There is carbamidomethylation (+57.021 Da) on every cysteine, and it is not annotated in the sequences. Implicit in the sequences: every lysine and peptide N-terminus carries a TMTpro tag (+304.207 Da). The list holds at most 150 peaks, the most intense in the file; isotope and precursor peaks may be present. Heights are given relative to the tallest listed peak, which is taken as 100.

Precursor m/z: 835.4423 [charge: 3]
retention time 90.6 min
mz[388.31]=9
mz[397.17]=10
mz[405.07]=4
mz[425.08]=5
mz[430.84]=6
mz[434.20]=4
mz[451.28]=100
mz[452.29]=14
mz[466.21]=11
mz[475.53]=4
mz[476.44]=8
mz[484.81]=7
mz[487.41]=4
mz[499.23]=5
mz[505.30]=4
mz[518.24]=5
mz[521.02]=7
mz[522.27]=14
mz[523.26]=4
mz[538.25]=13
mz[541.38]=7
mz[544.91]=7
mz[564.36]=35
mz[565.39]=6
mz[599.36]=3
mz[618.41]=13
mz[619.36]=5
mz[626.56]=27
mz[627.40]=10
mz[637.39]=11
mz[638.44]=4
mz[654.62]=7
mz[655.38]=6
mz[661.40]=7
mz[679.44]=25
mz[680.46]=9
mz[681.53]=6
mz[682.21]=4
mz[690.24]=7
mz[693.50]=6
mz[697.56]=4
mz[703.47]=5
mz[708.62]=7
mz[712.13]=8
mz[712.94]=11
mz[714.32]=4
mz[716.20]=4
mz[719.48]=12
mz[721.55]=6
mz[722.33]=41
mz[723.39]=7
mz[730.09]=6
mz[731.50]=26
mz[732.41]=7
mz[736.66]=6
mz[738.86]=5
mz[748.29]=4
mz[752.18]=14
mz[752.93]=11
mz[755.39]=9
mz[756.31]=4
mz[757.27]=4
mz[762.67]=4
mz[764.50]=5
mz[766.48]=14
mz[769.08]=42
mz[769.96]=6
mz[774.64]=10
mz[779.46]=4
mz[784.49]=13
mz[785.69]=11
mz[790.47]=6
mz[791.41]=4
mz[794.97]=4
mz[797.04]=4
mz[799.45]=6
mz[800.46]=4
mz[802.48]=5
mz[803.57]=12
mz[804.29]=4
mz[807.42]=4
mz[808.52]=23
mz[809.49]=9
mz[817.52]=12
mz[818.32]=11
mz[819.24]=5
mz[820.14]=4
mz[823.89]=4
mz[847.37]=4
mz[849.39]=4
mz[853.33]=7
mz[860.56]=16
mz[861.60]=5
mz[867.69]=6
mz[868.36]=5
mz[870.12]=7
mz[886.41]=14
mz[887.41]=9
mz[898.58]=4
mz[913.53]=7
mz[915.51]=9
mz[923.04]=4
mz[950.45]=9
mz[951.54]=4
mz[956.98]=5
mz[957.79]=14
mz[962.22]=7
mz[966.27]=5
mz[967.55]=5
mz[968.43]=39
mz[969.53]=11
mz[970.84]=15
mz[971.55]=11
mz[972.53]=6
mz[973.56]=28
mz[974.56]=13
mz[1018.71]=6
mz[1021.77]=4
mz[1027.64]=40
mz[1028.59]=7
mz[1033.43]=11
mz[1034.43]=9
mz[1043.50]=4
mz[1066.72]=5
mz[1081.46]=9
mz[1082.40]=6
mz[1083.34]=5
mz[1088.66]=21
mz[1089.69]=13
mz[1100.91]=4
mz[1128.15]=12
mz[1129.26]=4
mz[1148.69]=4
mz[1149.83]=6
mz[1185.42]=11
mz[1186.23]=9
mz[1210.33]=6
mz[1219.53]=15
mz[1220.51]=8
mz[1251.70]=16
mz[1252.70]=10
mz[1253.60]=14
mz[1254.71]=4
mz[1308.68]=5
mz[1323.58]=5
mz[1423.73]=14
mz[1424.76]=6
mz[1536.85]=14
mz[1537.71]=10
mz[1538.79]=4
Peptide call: EALIEIDYGDLCEDLK (prob. 99%)
PTMs: only the fixed ones; Molecular formula: C98[13C]14H180N20[15N]4O37S; Theoretical neutral mass: 2503.3013 Da; Explained intensity: 47%; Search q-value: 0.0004; Protein: Structural maintenance of chromosomes protein 1A (SMC1A, Q14683); Position in protein: 976-991; Precursor neutral mass: 2503.305 Da
Fragment matches: 434.20 -> b(1), 451.28 -> y(1), 452.29 -> y(1) 13C, 505.30 -> b(2), 564.36 -> y(2), 565.39 -> y(2) 13C, 618.41 -> b(3), 619.36 -> b(3) 13C, 626.56 -> b(8)++, 661.40 -> y(3)-H2O, 679.44 -> y(3), 680.46 -> y(3) 13C, 731.50 -> b(4), 732.41 -> b(4) 13C, 766.48 -> y(10)++, 769.08 -> b(11)++, 790.47 -> y(4)-H2O, 808.52 -> y(4), 809.49 -> y(4) 13C, 860.56 -> b(5), 861.60 -> b(5) 13C, 968.43 -> y(5), 969.53 -> y(5) 13C, 970.84 -> b(14)++, 973.56 -> b(6), 974.56 -> b(6) 13C, 1027.64 -> b(15)++, 1081.46 -> y(6), 1082.40 -> y(6) 13C, 1088.66 -> b(7), 1089.69 -> b(7) 13C, 1251.70 -> b(8), 1252.70 -> b(8) 13C, 1253.60 -> y(8), 1254.71 -> y(8) 13C, 1308.68 -> b(9), 1423.73 -> b(10), 1424.76 -> b(10) 13C, 1536.85 -> b(11), 1537.71 -> b(11) 13C

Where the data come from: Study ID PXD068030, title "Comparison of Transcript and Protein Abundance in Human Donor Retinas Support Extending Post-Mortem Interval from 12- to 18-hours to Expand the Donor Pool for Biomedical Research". Species sampled: Homo sapiens. Sample conditions: material: retina (macular punch inferior to fovea); mixed in multiplex: post-mortem interval 12 h and 18 h, 7 donors; fraction: high pH fraction 22% acetonitrile. The proteins had been digested by trypsin. Acquired on Orbitrap Eclipse with CID. Fragment m/z values are accurate only to about 0.5.